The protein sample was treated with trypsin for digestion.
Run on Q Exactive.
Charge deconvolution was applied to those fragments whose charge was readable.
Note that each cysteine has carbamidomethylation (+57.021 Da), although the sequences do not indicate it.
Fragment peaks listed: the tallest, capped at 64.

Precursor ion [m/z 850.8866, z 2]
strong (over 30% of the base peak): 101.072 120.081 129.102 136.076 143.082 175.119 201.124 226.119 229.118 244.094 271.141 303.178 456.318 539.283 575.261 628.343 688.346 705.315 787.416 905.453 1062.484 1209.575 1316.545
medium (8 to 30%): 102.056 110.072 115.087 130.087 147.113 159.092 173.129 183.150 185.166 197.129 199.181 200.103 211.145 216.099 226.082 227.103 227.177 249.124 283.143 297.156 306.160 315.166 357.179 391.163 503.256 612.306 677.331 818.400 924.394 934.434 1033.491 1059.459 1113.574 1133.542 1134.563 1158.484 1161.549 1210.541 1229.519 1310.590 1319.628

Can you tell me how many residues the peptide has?
13 residues in total.

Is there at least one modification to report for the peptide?
No modification to report.

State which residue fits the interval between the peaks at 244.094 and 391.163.
The observed gap, 147.069, agrees with the residue mass of phenylalanine (F), 147.068.

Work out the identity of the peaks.
imm Q (101.072), imm E (102.056), imm F (120.081), y1 (175.119), a2 (216.099), b2-H2O (226.082), b2 (244.094), y2 (306.160), b3 (391.163), y5 (677.331), y7 (934.434), y8 (1062.484)

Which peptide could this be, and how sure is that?
  NEFTFQQELEEMR	very strong

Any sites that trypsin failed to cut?
It has none.

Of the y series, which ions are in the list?
y1, y2, y5, y7 and y8.

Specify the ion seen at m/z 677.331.
Identity of m/z 677.331: y5 - the last 5 residues (LEEMR), charge 1+.